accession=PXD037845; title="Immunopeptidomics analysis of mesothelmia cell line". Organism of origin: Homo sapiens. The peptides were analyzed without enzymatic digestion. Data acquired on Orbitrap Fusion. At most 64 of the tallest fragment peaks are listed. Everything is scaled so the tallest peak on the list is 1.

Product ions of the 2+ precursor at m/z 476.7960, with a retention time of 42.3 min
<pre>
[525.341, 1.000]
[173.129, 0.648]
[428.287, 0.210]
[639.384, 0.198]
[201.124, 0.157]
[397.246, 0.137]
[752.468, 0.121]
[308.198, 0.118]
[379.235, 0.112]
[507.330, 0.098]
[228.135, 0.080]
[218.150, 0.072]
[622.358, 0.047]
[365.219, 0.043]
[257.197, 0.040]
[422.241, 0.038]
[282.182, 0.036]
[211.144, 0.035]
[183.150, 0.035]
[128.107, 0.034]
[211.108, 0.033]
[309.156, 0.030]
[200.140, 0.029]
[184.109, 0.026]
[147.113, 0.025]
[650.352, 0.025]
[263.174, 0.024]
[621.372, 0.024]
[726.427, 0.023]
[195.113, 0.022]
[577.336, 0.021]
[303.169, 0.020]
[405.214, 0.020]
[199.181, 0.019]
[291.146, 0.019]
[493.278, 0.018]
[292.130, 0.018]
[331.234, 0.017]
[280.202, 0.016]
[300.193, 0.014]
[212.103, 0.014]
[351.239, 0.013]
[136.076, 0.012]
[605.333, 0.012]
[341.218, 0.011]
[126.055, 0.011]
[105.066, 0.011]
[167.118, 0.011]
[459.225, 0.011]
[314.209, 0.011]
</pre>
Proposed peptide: SIINPPIAK (prob. 0.99)
Mods: none
Molecular formula: C44H77N11O12
Calculated mass: 951.5753 Da
Precursor error: +2.2 ppm
Bond coverage: 7 of 8
Protein match: Ribosome-releasing factor 2, mitochondrial (GFM2, Q969S9)
Position in protein: 61-69
Taxon: Homo sapiens
Neutral mass: 951.577 Da
Order not fixed by the main ion series: S1-I2
Annotated peaks: 147.113 y1; 167.118 PP-CO internal; 173.129 a2; 183.150 PI-CO internal; 184.109 NP-CO internal; 195.113 PP internal; 200.140 y2-H2O; 201.124 b2; 211.144 PI internal; 212.103 NP internal; 218.150 y2; 228.135 IN internal; 263.174 y5++; 282.182 PIA internal; 308.198 PPI internal; 309.156 NPP internal; 314.209 b3; 331.234 y3; 341.218 IIN internal; 379.235 PPIA internal; 422.241 INPP internal; 428.287 y4; 525.341 y5; 605.333 b6-NH3; 622.358 b6; 639.384 y6; 752.468 y7